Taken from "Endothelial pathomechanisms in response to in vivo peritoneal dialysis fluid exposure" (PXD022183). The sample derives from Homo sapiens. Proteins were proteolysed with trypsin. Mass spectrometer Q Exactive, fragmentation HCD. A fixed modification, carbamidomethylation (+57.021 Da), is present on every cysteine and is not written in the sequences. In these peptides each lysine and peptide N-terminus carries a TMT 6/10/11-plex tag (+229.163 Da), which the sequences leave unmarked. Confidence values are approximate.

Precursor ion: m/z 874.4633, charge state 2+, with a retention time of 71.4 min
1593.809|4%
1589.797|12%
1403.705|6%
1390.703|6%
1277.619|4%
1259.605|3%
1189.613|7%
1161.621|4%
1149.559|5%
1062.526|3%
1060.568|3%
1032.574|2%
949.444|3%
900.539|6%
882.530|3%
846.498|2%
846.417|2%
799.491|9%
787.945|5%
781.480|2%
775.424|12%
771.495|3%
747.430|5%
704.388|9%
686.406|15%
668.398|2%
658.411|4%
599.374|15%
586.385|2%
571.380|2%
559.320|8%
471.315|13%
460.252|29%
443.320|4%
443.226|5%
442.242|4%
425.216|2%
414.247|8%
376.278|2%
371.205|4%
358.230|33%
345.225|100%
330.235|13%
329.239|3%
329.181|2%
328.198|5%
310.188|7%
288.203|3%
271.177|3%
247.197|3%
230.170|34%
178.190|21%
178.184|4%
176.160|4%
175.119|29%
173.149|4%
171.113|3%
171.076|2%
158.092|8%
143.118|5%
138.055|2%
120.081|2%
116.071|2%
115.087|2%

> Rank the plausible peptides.
QIQSLTCEVDGLR
Assignment confidence: 99%
Other candidates: none

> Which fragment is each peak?
175.119 y1
288.203 y2
345.225 y3
460.252 y4
559.320 y5
949.444 y8
1062.526 y9
1149.559 y10
1277.619 y11
1390.703 y12
358.230 b1
471.315 b2
599.374 b3
686.406 b4
799.491 b5
900.539 b6
1060.568 b7
1189.613 b8
1403.705 b10
158.092 y1-NH3
271.177 y2-NH3
328.198 y3-NH3
442.242 y4-H2O
443.226 y4-NH3
1259.605 y11-H2O
668.398 b4-H2O
781.480 b5-H2O
882.530 b6-H2O
330.235 a1
443.320 a2
571.380 a3
658.411 a4
771.495 a5
1032.574 a7
1161.621 a8
143.118 GL-CO internal
171.113 GL internal
329.181 IQS internal
230.170 tag ion

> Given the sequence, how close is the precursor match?
Taking 874.4641 as the calculated m/z, the error equals -1.0 ppm.

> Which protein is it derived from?
Peripherin (PRPH, P41219), residues 318 to 330.